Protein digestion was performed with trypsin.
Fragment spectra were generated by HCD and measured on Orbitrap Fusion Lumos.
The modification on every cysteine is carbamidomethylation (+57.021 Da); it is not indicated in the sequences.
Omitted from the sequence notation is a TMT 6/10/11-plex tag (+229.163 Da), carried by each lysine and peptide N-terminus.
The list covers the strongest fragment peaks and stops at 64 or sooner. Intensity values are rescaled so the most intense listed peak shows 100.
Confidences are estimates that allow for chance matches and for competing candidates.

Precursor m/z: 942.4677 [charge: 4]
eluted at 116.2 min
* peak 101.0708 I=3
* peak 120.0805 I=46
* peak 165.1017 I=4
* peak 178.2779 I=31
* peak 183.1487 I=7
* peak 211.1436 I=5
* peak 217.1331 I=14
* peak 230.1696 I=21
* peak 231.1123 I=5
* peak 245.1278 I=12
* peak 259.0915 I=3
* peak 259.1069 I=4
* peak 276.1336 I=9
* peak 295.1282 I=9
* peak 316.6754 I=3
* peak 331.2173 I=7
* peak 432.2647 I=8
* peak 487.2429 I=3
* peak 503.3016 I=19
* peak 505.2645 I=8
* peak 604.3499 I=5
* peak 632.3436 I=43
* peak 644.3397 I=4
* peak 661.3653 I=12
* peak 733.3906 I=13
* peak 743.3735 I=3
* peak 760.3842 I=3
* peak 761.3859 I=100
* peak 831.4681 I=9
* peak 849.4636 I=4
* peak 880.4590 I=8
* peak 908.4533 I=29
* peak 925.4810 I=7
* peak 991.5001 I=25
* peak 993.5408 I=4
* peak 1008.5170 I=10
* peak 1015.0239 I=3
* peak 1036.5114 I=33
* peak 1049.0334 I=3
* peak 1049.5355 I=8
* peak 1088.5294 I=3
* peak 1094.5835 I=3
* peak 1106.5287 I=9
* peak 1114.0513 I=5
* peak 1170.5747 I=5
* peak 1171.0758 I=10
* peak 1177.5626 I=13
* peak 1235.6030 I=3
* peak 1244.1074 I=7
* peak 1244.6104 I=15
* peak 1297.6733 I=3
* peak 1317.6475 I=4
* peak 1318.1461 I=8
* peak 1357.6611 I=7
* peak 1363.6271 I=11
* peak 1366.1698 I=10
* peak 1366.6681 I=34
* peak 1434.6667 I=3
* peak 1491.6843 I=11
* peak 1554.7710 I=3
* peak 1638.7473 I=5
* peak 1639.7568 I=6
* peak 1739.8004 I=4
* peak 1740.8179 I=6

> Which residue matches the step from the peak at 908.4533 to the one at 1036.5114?
With a residue mass of 128.0586, glutamine (Q) matches the gap of 128.0581.

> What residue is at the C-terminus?
E = glutamate.

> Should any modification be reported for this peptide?
Modifications to report: none.

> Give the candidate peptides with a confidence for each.
TTAEEFQPFFNEKTFGAGEADCGLRPLFE (almost certain, 99%)

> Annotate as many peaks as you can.
101.0708 = immonium Q | 120.0805 = immonium F | 183.1487 = internal PL-CO | 211.1436 = internal PL | 217.1331 = internal PF-CO | 230.1696 = tag ion | 245.1278 = internal PF | 259.0915 = internal EE | 276.1336 = internal FQ | 295.1282 = y2 | 331.2173 = b1 | 432.2647 = b2 | 487.2429 = internal CGLR | 503.3016 = b3 | 505.2645 = y4 | 604.3499 = a4 | 632.3436 = b4 | 644.3397 = y5-NH3 | 661.3653 = y5 | 733.3906 = a5 | 743.3735 = b5-H2O | 761.3859 = b5 | 831.4681 = y7 | 880.4590 = a6 | 908.4533 = b6 | 991.5001 = y8 | 1008.5170 = a7 | 1036.5114 = b7 | 1049.0334 = y17++ | 1106.5287 = y9 | 1170.5747 = y19++ | 1171.0758 = y19++ iso1 | 1177.5626 = y10 | 1235.6030 = y20-NH3++ | 1244.1074 = y20++ | 1244.6104 = y20++ iso1 | 1317.6475 = y21++ | 1318.1461 = y21++ iso1 | 1357.6611 = y22-NH3++ | 1363.6271 = y12 | 1366.1698 = y22++ | 1434.6667 = y13 | 1491.6843 = y14 | 1638.7473 = y15 | 1639.7568 = y15 iso1 | 1739.8004 = y16 | 1740.8179 = y16 iso1